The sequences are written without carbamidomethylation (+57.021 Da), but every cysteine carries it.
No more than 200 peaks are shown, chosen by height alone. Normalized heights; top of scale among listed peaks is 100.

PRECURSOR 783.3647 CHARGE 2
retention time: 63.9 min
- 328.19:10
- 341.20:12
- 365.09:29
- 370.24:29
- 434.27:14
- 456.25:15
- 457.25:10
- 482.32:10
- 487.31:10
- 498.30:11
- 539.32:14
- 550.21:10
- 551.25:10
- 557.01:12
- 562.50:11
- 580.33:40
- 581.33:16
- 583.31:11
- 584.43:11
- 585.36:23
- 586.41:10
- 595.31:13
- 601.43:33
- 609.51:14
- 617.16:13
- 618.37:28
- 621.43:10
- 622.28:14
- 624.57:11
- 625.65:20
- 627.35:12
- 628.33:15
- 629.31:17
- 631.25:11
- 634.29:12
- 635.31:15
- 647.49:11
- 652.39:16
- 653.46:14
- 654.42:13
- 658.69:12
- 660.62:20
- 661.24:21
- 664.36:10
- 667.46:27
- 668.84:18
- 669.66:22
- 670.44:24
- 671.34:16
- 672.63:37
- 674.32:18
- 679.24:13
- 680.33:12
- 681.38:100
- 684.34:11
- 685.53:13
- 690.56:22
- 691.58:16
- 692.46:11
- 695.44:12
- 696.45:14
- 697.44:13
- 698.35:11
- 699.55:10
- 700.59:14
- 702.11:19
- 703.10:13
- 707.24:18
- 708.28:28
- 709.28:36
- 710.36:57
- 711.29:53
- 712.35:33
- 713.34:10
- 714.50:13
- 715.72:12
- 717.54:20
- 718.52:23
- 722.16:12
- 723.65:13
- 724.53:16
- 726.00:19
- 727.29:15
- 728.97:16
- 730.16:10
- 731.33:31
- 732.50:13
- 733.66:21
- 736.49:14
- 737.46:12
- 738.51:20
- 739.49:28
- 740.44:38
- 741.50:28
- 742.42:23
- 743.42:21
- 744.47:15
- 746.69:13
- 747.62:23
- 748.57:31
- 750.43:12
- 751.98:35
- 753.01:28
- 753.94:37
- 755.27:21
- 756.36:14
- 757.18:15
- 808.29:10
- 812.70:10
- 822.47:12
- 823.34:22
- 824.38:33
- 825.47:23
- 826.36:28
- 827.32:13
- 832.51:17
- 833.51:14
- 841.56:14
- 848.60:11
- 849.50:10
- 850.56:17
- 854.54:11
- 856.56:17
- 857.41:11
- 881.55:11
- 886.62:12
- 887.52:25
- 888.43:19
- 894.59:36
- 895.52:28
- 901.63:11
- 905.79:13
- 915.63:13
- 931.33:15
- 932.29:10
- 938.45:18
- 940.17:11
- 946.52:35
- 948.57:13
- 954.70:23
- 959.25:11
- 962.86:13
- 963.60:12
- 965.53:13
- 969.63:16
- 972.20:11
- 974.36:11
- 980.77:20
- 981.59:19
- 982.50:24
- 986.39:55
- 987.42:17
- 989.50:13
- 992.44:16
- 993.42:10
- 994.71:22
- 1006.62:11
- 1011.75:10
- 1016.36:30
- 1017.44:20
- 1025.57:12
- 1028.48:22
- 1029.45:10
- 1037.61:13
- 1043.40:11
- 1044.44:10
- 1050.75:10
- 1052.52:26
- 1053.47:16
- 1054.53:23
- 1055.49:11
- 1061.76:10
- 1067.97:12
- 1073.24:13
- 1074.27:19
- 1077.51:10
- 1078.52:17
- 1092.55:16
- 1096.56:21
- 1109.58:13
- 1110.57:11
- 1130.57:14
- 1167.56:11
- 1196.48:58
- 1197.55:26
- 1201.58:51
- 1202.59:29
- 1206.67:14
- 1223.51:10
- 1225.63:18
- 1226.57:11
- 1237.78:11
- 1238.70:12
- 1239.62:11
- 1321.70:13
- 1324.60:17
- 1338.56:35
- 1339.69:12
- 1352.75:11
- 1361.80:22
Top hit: KIQPICFENACW
Confidence: almost certain, 99%
Theoretical neutral mass: 1564.7167 Da
Mass error: -1.2 ppm
Explained intensity: 19%
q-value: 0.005
Peptide ends: one end was not made by the enzyme
Order not shown by the fragments: K1-I2, P4-I5
Ions assigned: y2 = 365.09 | b3 = 370.24 | y4 = 550.21 | b5 = 580.33 | b5 iso1 = 581.33 | b10++ = 601.43 | y5 = 679.24 | b11++ = 681.38 | b6 = 740.44 | y6 = 826.36 | y6 iso1 = 827.32 | b7 = 887.52 | y7 = 986.39 | y7 iso1 = 987.42 | b8 = 1016.36 | b8 iso1 = 1017.44 | b9 = 1130.57 | y9 = 1196.48 | y9 iso1 = 1197.55 | b10 = 1201.58 | b10 iso1 = 1202.59 | y10 = 1324.60

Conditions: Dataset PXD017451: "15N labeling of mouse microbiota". Digested with trypsin. MS/MS on LTQ Orbitrap Elite, fragmentation by CID. MS2 resolution: low (0.5 m/z tolerance).